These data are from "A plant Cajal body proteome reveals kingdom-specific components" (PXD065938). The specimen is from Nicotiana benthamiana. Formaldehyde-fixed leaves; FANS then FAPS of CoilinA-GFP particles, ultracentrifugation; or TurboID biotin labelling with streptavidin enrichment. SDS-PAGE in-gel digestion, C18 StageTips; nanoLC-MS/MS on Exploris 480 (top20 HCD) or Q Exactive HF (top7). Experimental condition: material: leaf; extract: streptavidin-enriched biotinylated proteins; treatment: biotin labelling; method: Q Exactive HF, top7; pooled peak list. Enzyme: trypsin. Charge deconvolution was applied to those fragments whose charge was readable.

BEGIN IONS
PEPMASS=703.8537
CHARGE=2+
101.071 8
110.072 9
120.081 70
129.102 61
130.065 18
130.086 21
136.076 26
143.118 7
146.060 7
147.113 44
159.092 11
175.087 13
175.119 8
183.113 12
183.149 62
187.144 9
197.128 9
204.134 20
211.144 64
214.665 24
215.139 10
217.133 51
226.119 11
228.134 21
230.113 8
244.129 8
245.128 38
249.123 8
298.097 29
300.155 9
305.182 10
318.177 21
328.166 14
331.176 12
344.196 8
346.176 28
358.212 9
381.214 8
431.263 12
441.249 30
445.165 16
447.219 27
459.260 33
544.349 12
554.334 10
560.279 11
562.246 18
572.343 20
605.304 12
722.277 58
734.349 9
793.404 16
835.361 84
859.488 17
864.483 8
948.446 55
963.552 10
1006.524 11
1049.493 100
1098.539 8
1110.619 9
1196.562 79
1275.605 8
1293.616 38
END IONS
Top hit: LPFTLLC(+57.02)DEGNK (high, 99%)
Modifications: carbamidomethylation on C7
Calculated mass: 1405.6912 Da
Mass error: +1.2 ppm
Intensity explained: 73%
Bond coverage: 10 of 11
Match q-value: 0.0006
Neutral mass: 1405.693 Da
Fragment annotation: 147.11 -> y1 | 318.18 -> y3 | 447.22 -> y4 | 562.25 -> y5 | 722.28 -> y6 | 835.36 -> y7 | 948.45 -> y8 | 1049.49 -> y9 | 1196.56 -> y10 | 1293.62 -> y11 | 211.14 -> b2 | 358.21 -> b3 | 459.26 -> b4 | 572.34 -> b5 | 129.10 -> y1-H2O | 130.09 -> y1-NH3 | 244.13 -> y2-NH3 | 1275.61 -> y11-H2O | 441.25 -> b4-H2O | 554.33 -> b5-H2O | 183.15 -> a2 | 431.26 -> a4 | 544.35 -> a5 | 187.14 -> int(TL-CO) | 197.13 -> int(TL-H2O) | 215.14 -> int(TL) | 217.13 -> int(PF-CO) | 245.13 -> int(PF) | 249.12 -> int(FT) | 328.17 -> int(PFT-H2O) | 346.18 -> int(PFT) | 120.08 -> F immonium